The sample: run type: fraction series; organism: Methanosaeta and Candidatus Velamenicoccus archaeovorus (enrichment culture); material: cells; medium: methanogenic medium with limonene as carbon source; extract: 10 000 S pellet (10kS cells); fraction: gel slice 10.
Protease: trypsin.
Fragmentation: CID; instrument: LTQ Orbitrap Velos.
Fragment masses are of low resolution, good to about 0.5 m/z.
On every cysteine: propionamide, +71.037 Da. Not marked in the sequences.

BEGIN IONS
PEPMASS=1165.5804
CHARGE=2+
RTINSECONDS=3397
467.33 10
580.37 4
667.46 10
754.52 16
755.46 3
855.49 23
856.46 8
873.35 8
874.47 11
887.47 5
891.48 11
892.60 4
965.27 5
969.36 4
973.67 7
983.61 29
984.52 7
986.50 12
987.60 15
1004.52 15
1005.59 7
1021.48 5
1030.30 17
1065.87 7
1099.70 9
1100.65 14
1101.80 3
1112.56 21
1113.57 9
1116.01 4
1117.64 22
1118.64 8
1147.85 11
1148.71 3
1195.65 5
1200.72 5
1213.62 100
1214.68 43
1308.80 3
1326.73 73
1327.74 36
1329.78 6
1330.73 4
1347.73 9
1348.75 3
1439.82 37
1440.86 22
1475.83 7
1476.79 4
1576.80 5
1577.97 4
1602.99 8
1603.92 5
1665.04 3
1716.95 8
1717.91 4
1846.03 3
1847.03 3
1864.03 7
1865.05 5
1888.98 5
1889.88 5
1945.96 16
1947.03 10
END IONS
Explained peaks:
- 467.33: y3
- 580.37: y4
- 667.46: y5
- 754.52: y6
- 855.49: y7
- 983.61: y8
- 1112.56: y9
- 1213.62: y10
- 1326.73: y11
- 1439.82: y12
- 1602.99: y13
- 1716.95: y14
- 1888.98: y16
- 1945.96: y17
- 973.67: y17(2+)
- 1030.30: y18(2+)
- 1065.87: y19(2+)
- 1116.01: y20(2+)
- 891.48: b9
- 1004.52: b10
- 1117.64: b11
- 1347.73: b13
- 1475.83: b14
- 1576.80: b15
- 1864.03: b18
- 1195.65: y10-H2O
- 1308.80: y11-H2O
- 873.35: b9-H2O
- 874.47: b9-NH3
- 986.50: b10-H2O
- 987.60: b10-NH3
- 1099.70: b11-H2O
- 1100.65: b11-NH3
- 1200.72: b12-H2O
- 1329.78: b13-H2O
- 1846.03: b18-H2O
- 755.46: y6 iso1
- 856.46: y7 iso1
- 892.60: b9 iso1
- 984.52: y8 iso1
- 1005.59: b10 iso1
- 1101.80: b11-NH3 iso1
- 1113.57: y9 iso1
- 1118.64: b11 iso1
- 1214.68: y10 iso1
- 1327.74: y11 iso1
- 1348.75: b13 iso1
- 1440.86: y12 iso1
- 1476.79: b14 iso1
- 1577.97: b15 iso1
- 1603.92: y13 iso1
- 1717.91: y14 iso1
- 1865.05: b18 iso1
- 1889.88: y16 iso1
- 1947.03: y17 iso1
Leading candidate: VTAIGGDNYIITEQTSSLYER
Probability: 0.99
Lower-ranked matches: none in contention
PTMs: none; Molecular formula: C101H160N26O37; Theoretical neutral mass: 2329.1438 Da; Precursor error: +1.1 ppm; Bonds covered: 17 of 20; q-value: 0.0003